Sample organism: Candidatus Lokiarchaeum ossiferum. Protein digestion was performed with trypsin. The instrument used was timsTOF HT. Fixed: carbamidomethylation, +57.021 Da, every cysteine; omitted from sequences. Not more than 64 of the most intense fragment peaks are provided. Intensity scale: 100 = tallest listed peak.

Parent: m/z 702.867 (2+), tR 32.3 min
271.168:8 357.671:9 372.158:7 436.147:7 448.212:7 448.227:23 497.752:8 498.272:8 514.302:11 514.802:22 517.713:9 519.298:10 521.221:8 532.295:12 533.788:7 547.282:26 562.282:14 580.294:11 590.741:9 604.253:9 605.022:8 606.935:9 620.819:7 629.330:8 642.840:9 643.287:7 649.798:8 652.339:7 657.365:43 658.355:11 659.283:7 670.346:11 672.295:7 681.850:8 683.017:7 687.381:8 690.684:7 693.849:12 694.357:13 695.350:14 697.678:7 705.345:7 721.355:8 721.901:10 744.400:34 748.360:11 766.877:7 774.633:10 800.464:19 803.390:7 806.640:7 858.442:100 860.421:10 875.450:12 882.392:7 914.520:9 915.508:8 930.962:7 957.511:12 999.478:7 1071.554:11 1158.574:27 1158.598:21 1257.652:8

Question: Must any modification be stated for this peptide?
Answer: No modifications to list.

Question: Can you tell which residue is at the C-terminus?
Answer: Residue: arginine (R).

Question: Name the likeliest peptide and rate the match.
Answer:
#1 FVSNVNSPISNAR (99%)

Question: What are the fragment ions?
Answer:
b5: 547.282
y12-NH3++: 620.819
y12++: 629.330
y6: 657.365
parent-NH3++: 694.357
y7: 744.400
b7: 748.360
y8: 858.442
y9: 957.511
y10: 1071.554
y12: 1257.652